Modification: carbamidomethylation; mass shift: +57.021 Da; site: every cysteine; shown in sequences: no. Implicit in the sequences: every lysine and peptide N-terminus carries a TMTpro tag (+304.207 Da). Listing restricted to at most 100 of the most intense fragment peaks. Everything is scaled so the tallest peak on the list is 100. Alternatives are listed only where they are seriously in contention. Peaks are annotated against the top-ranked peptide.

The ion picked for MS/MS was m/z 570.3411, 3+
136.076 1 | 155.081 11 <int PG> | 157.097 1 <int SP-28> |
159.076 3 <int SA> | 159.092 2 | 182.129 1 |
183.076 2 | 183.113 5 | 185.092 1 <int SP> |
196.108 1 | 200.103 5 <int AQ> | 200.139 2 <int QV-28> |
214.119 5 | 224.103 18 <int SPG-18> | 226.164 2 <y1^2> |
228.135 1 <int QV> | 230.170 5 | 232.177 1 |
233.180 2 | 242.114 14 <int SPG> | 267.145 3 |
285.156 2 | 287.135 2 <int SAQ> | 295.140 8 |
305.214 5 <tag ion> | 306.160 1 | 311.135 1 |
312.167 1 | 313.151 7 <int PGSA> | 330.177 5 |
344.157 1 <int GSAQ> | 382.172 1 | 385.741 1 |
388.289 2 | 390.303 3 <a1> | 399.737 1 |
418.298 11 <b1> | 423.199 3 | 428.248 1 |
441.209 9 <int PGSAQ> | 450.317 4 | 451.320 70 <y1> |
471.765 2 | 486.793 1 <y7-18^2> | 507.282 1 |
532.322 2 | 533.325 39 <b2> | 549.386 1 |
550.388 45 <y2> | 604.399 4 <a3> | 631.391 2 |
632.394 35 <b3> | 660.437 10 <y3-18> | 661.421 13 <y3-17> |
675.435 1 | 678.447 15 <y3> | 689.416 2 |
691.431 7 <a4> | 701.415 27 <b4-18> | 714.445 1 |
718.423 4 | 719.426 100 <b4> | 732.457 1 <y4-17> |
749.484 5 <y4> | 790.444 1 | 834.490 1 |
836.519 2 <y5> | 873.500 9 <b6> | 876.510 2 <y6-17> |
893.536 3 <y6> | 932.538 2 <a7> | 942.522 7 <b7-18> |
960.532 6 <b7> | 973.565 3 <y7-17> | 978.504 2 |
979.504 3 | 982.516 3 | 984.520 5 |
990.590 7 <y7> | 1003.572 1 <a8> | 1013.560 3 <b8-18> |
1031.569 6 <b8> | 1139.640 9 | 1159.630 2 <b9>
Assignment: IDVSPGSAQVK
Conf.: firm
Modified residues: only the fixed ones; Chemical formula: C63[13C]14H131N15[15N]4O23; Error: -0.1 ppm; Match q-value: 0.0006; Observed mass: 1708.001 Da; Order not shown by the fragments: none

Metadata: The sample originates from Rattus norvegicus. Digestion protease: trypsin. The mass spectrometer was Q Exactive HF.